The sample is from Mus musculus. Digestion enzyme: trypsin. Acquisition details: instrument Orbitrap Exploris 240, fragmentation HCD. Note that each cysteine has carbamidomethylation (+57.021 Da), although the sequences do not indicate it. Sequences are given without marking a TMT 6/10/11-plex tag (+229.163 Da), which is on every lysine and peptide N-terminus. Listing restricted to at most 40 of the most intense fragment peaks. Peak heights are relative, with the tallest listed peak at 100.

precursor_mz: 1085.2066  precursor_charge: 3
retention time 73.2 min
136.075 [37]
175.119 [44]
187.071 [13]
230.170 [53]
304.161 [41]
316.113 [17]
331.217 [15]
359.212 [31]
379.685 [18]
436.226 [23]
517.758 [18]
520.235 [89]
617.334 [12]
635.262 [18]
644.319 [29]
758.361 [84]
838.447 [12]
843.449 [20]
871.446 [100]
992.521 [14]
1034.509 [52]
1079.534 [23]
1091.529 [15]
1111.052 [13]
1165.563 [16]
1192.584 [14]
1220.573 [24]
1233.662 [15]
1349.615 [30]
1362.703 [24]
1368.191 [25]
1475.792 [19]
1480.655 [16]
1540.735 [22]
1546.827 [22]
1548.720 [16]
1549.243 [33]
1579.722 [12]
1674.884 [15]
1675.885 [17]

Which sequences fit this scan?
EGGGNNLYGEEMVQALEQLKDSEER 99%

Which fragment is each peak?
y1+: 175.119
y2+: 304.161
y4+: 520.235
y5+: 635.262
y6+: 992.521
y8+: 1233.662
y8++: 617.334
y9+: 1362.703
y10+: 1475.792
y11+: 1546.827
y12+: 1674.884
b1+: 359.212
b5+: 644.319
b6+: 758.361
b7+: 871.446
b8+: 1034.509
b9+: 1091.529
b10+: 1220.573
b11+: 1349.615
b12+: 1480.655
b13+: 1579.722
a1+: 331.217
a7+: 843.449
a10+: 1192.584
p-NH3+++: 1079.534
internal GE: 187.071
internal GEE: 316.113
imm(Y): 136.075
tag ion: 230.170
y12+ isotope: 1675.885

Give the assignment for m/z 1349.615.
m/z 1349.615 is identified as b11+, representing the first 11 residues (EGGGNNLYGEE), charge 1+.

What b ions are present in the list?
b1, b5, b6, b7, b8, b9, b10, b11, b12 and b13.

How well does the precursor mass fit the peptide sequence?
By calculation the m/z is 1085.2064, which means an error of +0.2 ppm.